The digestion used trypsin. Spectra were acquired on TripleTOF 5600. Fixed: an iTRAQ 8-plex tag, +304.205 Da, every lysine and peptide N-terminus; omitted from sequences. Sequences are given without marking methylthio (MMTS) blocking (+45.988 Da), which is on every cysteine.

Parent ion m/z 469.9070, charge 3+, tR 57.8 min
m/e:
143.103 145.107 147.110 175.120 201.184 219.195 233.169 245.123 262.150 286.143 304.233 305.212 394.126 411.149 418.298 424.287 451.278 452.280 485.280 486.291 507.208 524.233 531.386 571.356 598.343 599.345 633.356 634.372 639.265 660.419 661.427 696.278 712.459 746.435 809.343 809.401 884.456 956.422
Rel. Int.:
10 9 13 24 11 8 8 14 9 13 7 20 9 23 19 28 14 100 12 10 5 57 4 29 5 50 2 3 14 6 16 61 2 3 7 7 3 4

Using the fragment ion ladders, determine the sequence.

The precursor at m/z 469.9070, charge 3+, has a neutral mass of 1406.699 Da.

y-ion ladder, read starting at the C-terminus, from H2O plus a proton (19.018):
y1 175.120: +156.102 = R
y2 262.150: +87.030 = S
y3 411.149: +148.999 = C(+45.99)
y4 524.233: +113.084 = L/I
y5 639.265: +115.032 = D
y6 696.278: +57.013 = G
y8 956.422: +260.144 = possibly F + L/I (order not shown)
MH+ minus the last y ion: 451.28 = F with the terminal +304.21

Starting from a proton (1.007), the b series reads from the N-terminus:
b1 452.280: +451.273 = F with the terminal +304.21
b2 599.345: +147.065 = F

Across the two ladders, b 599.345 to the complement of y 696.278: 113.09 = L/I

The match is FFLGDLCSR (calculated mass 1406.699 Da). The mass differences alone cannot distinguish L from I.

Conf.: 0.99
Assignments: 175.120 (y1); 245.123 (y2-NH3); 262.150 (y2); 305.212 (tag ion); 394.126 (y3-NH3); 411.149 (y3); 424.287 (a1); 452.280 (b1); 507.208 (y4-NH3); 524.233 (y4); 571.356 (a2); 599.345 (b2); 639.265 (y5); 696.278 (y6); 956.422 (y8)